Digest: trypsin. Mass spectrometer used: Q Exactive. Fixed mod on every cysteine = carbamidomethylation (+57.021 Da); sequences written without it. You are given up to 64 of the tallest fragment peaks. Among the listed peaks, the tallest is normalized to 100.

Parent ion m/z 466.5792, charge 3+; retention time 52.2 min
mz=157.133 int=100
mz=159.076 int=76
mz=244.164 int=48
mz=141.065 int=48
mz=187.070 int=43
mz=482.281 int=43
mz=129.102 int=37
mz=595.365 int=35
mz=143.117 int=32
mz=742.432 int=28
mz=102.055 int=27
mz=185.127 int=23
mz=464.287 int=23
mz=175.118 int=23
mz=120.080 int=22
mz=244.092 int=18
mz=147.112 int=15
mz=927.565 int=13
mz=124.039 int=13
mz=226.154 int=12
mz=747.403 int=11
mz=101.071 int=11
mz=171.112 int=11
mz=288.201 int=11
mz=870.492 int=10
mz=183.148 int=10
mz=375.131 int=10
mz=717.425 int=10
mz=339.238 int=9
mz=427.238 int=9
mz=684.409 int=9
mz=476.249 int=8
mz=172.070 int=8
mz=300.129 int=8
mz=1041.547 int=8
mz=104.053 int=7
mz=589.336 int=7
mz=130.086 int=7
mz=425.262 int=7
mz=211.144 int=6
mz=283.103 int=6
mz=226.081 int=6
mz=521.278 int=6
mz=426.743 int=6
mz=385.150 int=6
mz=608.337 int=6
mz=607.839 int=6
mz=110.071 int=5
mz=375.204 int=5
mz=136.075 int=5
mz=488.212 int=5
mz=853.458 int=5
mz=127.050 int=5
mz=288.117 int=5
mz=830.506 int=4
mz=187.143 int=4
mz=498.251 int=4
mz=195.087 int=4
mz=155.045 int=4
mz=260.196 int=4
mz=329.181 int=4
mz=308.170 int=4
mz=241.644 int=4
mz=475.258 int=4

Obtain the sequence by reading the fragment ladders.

Taking the precursor at m/z 466.5792 with its charge of 3+, we get a neutral mass of 1396.716 Da.

y fragments, read from the C-terminus, starting with one water and one proton (19.018):
y1 175.118: +156.100 = R
y2 288.201: +113.083 = L/I
y3 425.262: +137.061 = H
y4 482.281: +57.019 = G
y5 595.365: +113.084 = L/I
y6 742.432: +147.067 = F
y7 870.492: +128.060 = Q
y9 1041.547: +171.055 = maybe G + N; order not shown
From the final y ion to the whole peptide (MH+): 356.18 = a gap (residues unknown)

b ions in order from the N-terminus, measured from a proton (1.007):
b? 187.070: +186.063 = maybe W, or A + D, or E + G; order not shown
b? 244.092: +57.022 = G

From b 244.092, y 1041.547 and the neutral mass: 113.09 = L/I

Reading, N- to C-terminus: (186.063 Da)GL(171.055 Da)QFLGHLR (unresolved stretches are given as masses). L is written for L/I.

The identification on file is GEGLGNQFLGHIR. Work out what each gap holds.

186.063 = GE (calculated 186.064)
171.055 = GN (calculated 171.064)
Calculated mass 1396.721 Da; observed 1396.716 Da.

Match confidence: 99%
What each peak is: 175.118 [y_1]; 288.201 [y_2]; 425.262 [y_3]; 482.281 [y_4]; 241.644 [y_4 2+]; 595.365 [y_5]; 742.432 [y_6]; 870.492 [y_7]; 1041.547 [y_9]; 521.278 [y_9 2+]; 187.070 [b_2]; 244.092 [b_3]; 853.458 [y_7-NH3]; 427.238 [y_7-NH3 2+]; 226.081 [b_3-H2O]; 159.076 [a_2]; 300.129 [internal GNQ]; 308.170 [internal LGH]; 101.071 [immonium Q]; 102.055 [immonium E]; 110.071 [immonium H]; 120.080 [immonium F]
Likely also present: ALTGEPLKITMPK (3+, m/z 466.94): 147.112 [y_1]; 185.127 [b_2]; 244.164 [y_2]; 375.204 [y_3]; 476.249 [y_4]; 589.336 [y_5]; 717.425 [y_6]; 927.565 [y_8]